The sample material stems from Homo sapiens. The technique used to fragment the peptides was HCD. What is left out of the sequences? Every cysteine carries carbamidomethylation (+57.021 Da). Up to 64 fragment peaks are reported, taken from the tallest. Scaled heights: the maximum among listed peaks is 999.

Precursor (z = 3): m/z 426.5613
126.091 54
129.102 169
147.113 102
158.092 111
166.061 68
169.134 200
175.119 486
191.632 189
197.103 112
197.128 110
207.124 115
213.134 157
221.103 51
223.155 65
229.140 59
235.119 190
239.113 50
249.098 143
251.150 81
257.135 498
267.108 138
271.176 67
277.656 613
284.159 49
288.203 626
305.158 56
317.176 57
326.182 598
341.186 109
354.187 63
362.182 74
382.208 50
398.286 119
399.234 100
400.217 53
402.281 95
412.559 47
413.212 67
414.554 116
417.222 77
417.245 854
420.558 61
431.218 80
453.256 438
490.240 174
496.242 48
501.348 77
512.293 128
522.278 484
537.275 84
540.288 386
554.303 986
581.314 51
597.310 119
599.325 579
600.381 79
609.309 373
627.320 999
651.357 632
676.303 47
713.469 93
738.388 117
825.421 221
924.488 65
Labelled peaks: 175.119 is y1, 288.203 is y2, 417.245 is y3, 554.303 is y4, 277.656 is y4^2+, 651.357 is y5, 326.182 is y5^2+, 738.388 is y6, 825.421 is y7, 413.212 is y7^2+, 924.488 is y8, 341.186 is y9^3+, 257.135 is b2, 354.187 is b3, 453.256 is b4, 540.288 is b5, 627.320 is b6, 431.218 is b8^2+, 158.092 is y1-NH3, 271.176 is y2-NH3, 399.234 is y3-H2O, 400.217 is y3-NH3, 537.275 is y4-NH3, 317.176 is y5-H2O^2+, 522.278 is b5-H2O, 609.309 is b6-H2O, 305.158 is b6-H2O^2+, 229.140 is a2, 512.293 is a5, 599.325 is a6, 420.558 is parent-H2O^3+, 169.134 is internal-PV-CO, 197.128 is internal-PV, 207.124 is internal-PH-CO, 235.119 is internal-PH, 239.113 is internal-HE-CO, 249.098 is internal-HE-H2O, 267.108 is internal-HE, 284.159 is internal-PVS
First choice: (carb)-GRPVSSPHELR
Confidence: high
Source protein: Protein SPT2 homolog (SPTY2D1, Q68D10); Location: 466-476; Organism: Homo sapiens; Order taken from the database: G1-R2